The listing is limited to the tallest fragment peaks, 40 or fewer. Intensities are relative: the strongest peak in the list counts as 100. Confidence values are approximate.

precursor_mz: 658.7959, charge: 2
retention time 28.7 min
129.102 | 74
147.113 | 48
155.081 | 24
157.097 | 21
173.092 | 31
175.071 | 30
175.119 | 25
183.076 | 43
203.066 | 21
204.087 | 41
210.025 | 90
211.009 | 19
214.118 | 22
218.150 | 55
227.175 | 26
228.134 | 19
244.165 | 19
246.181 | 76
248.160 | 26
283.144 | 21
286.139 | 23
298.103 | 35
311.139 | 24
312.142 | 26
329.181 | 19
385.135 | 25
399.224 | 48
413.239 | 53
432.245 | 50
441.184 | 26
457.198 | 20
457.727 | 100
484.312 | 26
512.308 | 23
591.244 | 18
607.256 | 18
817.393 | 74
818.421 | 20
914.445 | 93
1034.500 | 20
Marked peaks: 129.10 y1-H2O, 147.11 y1, 173.09 a2, 183.08 b2-H2O, 248.16 y2, 298.10 b3-H2O, 385.14 b4-H2O, 457.73 y8 2+, 607.26 y5, 817.39 y7, 914.45 y8
ID: EADSPPIDDETK, 0.90
Elemental formula: C54H85N13O25 | Neutral mass: 1315.577 Da | Residues the ladder does not order: E1-S4, P6-I7, D8-E10

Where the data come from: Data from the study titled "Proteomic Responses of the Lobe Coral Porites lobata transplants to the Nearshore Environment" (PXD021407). organism=Porites lobata. Sample details: material: coral fragment; extract: host S9 post-mitochondrial protein fraction, tryptic digest. Protein digestion was performed with trypsin. Mass spectrometer: Q Exactive. Fragmentation method: HCD.